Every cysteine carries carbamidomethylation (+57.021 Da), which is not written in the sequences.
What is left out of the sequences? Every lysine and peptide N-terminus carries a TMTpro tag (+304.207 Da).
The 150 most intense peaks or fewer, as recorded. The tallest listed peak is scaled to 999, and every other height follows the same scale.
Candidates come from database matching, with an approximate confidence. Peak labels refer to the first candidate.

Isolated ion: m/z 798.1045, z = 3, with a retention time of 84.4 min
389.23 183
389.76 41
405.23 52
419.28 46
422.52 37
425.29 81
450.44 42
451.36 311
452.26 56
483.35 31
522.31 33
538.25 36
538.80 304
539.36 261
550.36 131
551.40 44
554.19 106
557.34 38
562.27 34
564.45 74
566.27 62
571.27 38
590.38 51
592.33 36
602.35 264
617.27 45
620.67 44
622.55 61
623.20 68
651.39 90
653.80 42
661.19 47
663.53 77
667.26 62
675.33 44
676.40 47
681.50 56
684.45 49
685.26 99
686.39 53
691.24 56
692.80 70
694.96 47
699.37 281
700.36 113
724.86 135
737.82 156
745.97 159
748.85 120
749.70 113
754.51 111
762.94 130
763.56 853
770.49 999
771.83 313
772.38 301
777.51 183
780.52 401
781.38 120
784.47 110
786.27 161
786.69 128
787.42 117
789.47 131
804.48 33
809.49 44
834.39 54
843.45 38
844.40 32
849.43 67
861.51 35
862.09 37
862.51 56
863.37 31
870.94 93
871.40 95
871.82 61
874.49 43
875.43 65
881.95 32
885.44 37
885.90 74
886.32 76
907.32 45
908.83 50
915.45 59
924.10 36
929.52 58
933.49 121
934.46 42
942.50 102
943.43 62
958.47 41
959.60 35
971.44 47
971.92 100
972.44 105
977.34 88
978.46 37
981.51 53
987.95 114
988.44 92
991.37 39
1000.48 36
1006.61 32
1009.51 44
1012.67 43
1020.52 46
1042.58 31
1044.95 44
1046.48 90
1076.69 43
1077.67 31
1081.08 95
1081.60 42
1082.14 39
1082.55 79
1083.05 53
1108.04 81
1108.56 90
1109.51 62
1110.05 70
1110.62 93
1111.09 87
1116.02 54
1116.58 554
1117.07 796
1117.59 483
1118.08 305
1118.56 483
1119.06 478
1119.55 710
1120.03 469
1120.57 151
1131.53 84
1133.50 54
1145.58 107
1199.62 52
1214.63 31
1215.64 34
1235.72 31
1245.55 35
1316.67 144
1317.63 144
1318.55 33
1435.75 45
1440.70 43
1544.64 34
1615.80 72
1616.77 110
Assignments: 451.36 y1, 777.51 y4, 389.23 y4++, 1076.69 y7, 538.80 y7++, 987.95 y16++, 419.28 b1, 786.27 b4, 843.45 b5, 942.50 b6, 1316.67 b10, 1615.80 b13, 971.92 b16++, 981.51 b7-H2O, 452.26 y1 M+1, 943.43 b6 M+1, 1077.67 y7 M+1, 1317.63 b10 M+1
Putative peptide: NGFYGVGMADALDAVRK
Estimated confidence: 0.90
PTMs: only the fixed ones
Chemical formula: C94[13C]14H172N24[15N]4O30S
Calculated mass: 2391.2866 Da
Error: +2.1 ppm
Intensity explained: 12%
Organism: Streptomyces formicae
Neutral mass: 2391.292 Da
Residues the ladder does not order: G2-Y4, G7-D10, A11-D13, A14-R16

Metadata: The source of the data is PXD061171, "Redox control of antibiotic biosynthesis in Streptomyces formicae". Species sampled: Streptomyces formicae. The protease here was trypsin. Mass spectrometer: Orbitrap Eclipse. Fragmentation method: CID. Fragment masses are of low resolution, good to about 0.5 m/z.